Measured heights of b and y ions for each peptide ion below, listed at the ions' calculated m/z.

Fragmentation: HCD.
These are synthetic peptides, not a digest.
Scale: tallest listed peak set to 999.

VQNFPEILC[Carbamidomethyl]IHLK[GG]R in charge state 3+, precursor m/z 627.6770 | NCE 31
175.119   50 = y1
228.134   310 = b2
342.177   160 = b3
417.257   70 = y2
470.761   30 = y6++
489.246   60 = b4
527.303   60 = y7++
530.341   90 = y3
583.845   90 = y8++
648.366   60 = y9++
667.400   150 = y4
696.893   999 = y10++
770.427   160 = y11++
780.484   90 = y5
827.448   180 = y12++
940.515   190 = y6
941.509   90 = b8
1053.599   150 = y7
1166.683   60 = y8
1295.725   40 = y9
1392.778   70 = y10

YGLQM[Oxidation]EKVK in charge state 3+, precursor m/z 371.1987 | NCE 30
147.113   999 = y1
221.092   292 = b2
246.181   500 = y2
334.176   73 = b3
374.276   341 = y3
389.710   366 = y6++
446.252   414 = y7++
462.235   24 = b4
474.763   889 = y8++
503.319   463 = y4
650.354   962 = y5
778.413   731 = y6

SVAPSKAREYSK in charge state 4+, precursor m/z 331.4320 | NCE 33
147.113   480 = y1
187.108   140 = b2
199.108   60 = y3++
234.145   250 = y2
258.145   20 = b3
321.184   20 = b7++
355.861   490 = y9+++
377.198   130 = y6++
397.208   80 = y3
441.246   210 = y7++
484.762   999 = y8++
526.251   20 = y4
533.288   400 = y9++
568.807   50 = y10++
682.352   80 = y5
753.389   619 = y6
881.484   210 = y7
968.516   450 = y8

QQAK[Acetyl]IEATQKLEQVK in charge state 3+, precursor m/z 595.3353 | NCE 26
147.113   80 = y1
246.181   20 = y2
257.124   40 = b2
328.162   170 = b3
372.734   20 = y6++
487.287   70 = y8++
503.282   20 = y4
522.806   160 = y9++
587.327   589 = y10++
616.366   90 = y5
643.869   999 = y11++
728.922   340 = y12++
744.461   60 = y6
764.441   659 = y13++
828.470   50 = y14++
973.568   30 = y8

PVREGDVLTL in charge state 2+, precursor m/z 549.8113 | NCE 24
132.102   390 = y1
197.128   250 = b2
233.150   649 = y2
346.234   60 = y3
353.230   40 = b3
377.198   80 = b7++
433.740   360 = b8++
484.264   999 = b9++
654.321   60 = b6
753.389   350 = b7
866.473   959 = b8
967.521   90 = b9

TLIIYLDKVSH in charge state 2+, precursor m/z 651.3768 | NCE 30
156.077   170 = y1
215.139   999 = b2
243.109   160 = y2
328.223   569 = b3
431.227   110 = y7++
441.307   120 = b4
470.272   110 = y4
487.769   130 = y8++
544.311   230 = y9++
585.299   190 = y5
600.853   40 = y10++
604.370   40 = b5
698.383   300 = y6
861.446   659 = y7
974.531   450 = y8
1059.645   40 = b9
1087.615   220 = y9
1146.677   30 = b10

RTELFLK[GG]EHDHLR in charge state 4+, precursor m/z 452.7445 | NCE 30
175.119   130 = y1
213.135   50 = y3++
258.156   60 = b2
270.648   20 = y4++
288.203   80 = y2
339.178   70 = y5++
387.199   959 = b3
387.876   50 = y8+++
403.699   70 = y6++
425.262   290 = y3
436.898   60 = y9+++
500.283   999 = b4
524.768   879 = y7++
540.289   170 = y4
551.290   10 = y12+++
566.311   10 = b8++
581.310   959 = y8++
647.351   420 = b5
654.844   450 = y9++
677.348   210 = y5
711.386   20 = y10++
760.435   50 = b6
806.390   260 = y6
1048.528   40 = y7

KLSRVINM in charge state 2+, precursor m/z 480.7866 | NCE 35
150.058   999 = y1
242.186   58 = b2
243.163   14 = b4++
264.101   232 = y2
292.698   14 = b5++
349.240   87 = b6++
377.185   14 = y3
406.261   145 = b7++
485.319   58 = b4
584.388   58 = b5
632.355   43 = y5
697.472   130 = b6
719.387   637 = y6
811.515   101 = b7
832.471   637 = y7

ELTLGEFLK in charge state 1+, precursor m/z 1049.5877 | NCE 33
147.113   340 = y1
243.134   340 = b2
260.197   400 = y2
344.182   609 = b3
407.265   999 = y3
457.266   120 = b4
514.287   180 = b5
536.308   320 = y4
593.329   949 = y5
643.330   480 = b6
706.413   480 = y6
790.398   230 = b7
807.461   440 = y7
903.482   40 = b8
920.545   110 = y8

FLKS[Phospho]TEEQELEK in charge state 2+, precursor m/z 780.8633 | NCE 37
147.113   999 = y1
261.160   190 = b2
276.155   440 = y2
389.239   609 = y3
518.282   470 = y4
646.341   320 = y5
775.383   440 = y6
904.426   190 = y7
1005.474   529 = y8
1172.487   230 = b9

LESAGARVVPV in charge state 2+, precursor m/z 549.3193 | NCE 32
215.139   509 = y2
243.134   380 = b2
330.166   100 = b3
529.262   10 = b6
569.377   340 = y5
640.414   190 = y6
697.436   639 = y7
768.473   250 = y8
855.505   999 = y9
984.547   100 = y10